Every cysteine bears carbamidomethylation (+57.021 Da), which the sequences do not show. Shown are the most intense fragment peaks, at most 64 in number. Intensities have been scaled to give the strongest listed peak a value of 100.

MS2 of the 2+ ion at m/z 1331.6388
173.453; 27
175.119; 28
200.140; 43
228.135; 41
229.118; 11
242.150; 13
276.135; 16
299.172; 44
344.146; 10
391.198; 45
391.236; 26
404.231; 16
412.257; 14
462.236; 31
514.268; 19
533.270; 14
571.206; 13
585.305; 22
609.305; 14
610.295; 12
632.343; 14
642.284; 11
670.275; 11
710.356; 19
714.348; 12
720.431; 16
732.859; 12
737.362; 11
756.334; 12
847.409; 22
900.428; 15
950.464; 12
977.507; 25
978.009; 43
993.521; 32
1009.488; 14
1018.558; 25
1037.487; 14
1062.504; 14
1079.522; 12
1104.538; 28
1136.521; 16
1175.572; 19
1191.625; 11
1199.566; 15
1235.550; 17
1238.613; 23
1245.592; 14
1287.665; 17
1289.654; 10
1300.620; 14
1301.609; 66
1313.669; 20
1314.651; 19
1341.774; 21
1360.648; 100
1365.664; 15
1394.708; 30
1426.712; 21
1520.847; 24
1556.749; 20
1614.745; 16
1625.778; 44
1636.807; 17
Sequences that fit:
1. NIYAFQYHPEVTHSQHGFDMLK | strong, 90%
Mods: none; Formula: C122H172N32O34S; Monoisotopic mass: 2661.2434 Da; Mass error: +7.4 ppm; Explained intensity: 28%; Bond coverage: 13 of 21; Protein: GMP synthase [glutamine-hydrolyzing] (guaA, Q8RDR4); Organism: Fusobacterium nucleatum; Precursor neutral mass: 2661.263 Da; Stretches of unproven order: N1-I2, P9-V11, S14-Q15, G17-D19, M20-K22
Interpreted peaks:
173.453; 27 "n/a"
175.119; 28 "n/a"
200.140; 43 "a2"
228.135; 41 "b2"
229.118; 11 "n/a"
242.150; 13 "n/a"
276.135; 16 "n/a"
299.172; 44 "n/a"
344.146; 10 "n/a"
391.198; 45 "b3"
391.236; 26 "y3"
404.231; 16 "n/a"
412.257; 14 "n/a"
462.236; 31 "b4"
514.268; 19 "n/a"
533.270; 14 "n/a"
571.206; 13 "n/a"
585.305; 22 "n/a"
609.305; 14 "b5"
610.295; 12 "n/a"
632.343; 14 "n/a"
642.284; 11 "n/a"
670.275; 11 "n/a"
710.356; 19 "y6"
714.348; 12 "n/a"
720.431; 16 "n/a"
732.859; 12 "n/a"
737.362; 11 "b6"
756.334; 12 "n/a"
847.409; 22 "y7"
900.428; 15 "b7"
950.464; 12 "n/a"
977.507; 25 "n/a"
978.009; 43 "n/a"
993.521; 32 "n/a"
1009.488; 14 "a8"
1018.558; 25 "n/a"
1037.487; 14 "b8"
1062.504; 14 "y9"
1079.522; 12 "n/a"
1104.538; 28 "n/a"
1136.521; 16 "b19^2"
1175.572; 19 "n/a"
1191.625; 11 "n/a"
1199.566; 15 "y10"
1235.550; 17 "n/a"
1238.613; 23 "n/a"
1245.592; 14 "n/a"
1287.665; 17 "n/a"
1289.654; 10 "n/a"
1300.620; 14 "y11"
1301.609; 66 "n/a"
1313.669; 20 "n/a"
1314.651; 19 "n/a"
1341.774; 21 "n/a"
1360.648; 100 "n/a"
1365.664; 15 "n/a"
1394.708; 30 "n/a"
1426.712; 21 "n/a"
1520.847; 24 "n/a"
1556.749; 20 "n/a"
1614.745; 16 "n/a"
1625.778; 44 "y14"
1636.807; 17 "n/a"

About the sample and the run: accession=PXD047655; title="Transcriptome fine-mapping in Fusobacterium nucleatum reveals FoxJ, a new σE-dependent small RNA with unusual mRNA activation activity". This sample is of Fusobacterium nucleatum subsp. nucleatum ATCC 23726 origin. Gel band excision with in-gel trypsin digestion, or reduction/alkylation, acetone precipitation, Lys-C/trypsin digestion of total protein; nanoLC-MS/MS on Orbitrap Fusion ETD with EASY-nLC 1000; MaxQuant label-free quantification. Sample details: strain: ATCC 23726; material: cells; genome: NZ_CP028109.1. The protein sample was treated with trypsin for digestion. Instrument used: Orbitrap Fusion. Fragmentation used: HCD.